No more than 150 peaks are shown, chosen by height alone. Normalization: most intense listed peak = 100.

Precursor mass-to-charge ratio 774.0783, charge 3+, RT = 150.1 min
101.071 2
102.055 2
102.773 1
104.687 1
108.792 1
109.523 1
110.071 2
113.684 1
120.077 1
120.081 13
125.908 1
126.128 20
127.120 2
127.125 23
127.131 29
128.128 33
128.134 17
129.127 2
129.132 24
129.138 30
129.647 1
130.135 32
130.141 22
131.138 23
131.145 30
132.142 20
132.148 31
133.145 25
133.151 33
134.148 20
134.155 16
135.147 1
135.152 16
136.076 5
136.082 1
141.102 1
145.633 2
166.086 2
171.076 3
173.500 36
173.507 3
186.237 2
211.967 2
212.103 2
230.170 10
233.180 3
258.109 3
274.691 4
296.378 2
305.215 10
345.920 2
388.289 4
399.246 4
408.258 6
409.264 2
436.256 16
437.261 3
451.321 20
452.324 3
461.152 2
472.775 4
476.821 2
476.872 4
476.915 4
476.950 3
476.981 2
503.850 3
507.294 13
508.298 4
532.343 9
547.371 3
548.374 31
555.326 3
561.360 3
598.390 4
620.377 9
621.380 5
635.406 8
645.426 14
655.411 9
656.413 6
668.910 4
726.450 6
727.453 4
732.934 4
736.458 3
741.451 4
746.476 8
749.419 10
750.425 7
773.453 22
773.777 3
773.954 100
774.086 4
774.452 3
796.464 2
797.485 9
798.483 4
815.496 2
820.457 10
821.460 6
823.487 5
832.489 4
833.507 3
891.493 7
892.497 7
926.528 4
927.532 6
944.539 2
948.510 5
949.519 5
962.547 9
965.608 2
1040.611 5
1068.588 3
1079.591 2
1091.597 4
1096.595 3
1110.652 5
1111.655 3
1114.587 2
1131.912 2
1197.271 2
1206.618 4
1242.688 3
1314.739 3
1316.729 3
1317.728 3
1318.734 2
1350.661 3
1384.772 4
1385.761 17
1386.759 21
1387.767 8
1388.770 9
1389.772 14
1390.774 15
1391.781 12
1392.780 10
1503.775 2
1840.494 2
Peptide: (+304.21)-GGLLTSEEDSGFSTSPK(+304.21) (0.99)
Formula: C88[13C]14H164N20[15N]4O36
Precursor error: +1.7 ppm
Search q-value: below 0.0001
Order not fixed by the main ion series: G1-L3, S10-F12
Ion assignments: Imm-E = 102.055 | Imm-F = 120.081 | reporter = 126.128 | reporter = 127.120 | reporter = 127.125 | reporter = 127.131 | reporter = 128.128 | reporter = 128.134 | reporter = 129.127 | reporter = 129.132 | reporter = 129.138 | reporter = 130.135 | reporter = 130.141 | reporter = 131.138 | reporter = 131.145 | reporter = 132.142 | reporter = 132.148 | reporter = 133.145 | reporter = 133.151 | reporter = 134.148 | reporter = 134.155 | reporter = 135.147 | reporter = 135.152 | y2^2 = 274.691 | tag ion = 305.215 | y1 = 451.321 | y1 13C = 452.324 | SEED internal = 461.152 | b3 = 532.343 | y2 = 548.374 | y3 = 635.406 | b4 = 645.426 | y4 = 736.458 | b5 = 746.476 | b6-H2O = 815.496 | y5 = 823.487 | b6 = 833.507 | b7-H2O = 944.539 | b7 = 962.547 | b8 = 1091.597 | y8-H2O = 1096.595 | b9 = 1206.618
Probable co-eluting peptide: (+304.21)-MAIEAAGFK(+304.21) (2+, m/z 773.45): b2 = 507.294 | y2 = 598.390 | b3 = 620.377 | y3 = 655.411 | y4 = 726.450 | b4 = 749.419 | y5 = 797.485 | b5 = 820.457 | b6 = 891.493 | y6 = 926.528 | b7 = 948.510 | y8 = 1110.652

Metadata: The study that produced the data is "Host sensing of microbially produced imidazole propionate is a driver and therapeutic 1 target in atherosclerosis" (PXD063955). The sample analysed here came from Mus musculus. Digestion protease: trypsin. The instrument was Orbitrap Fusion, and the fragmentation method was HCD.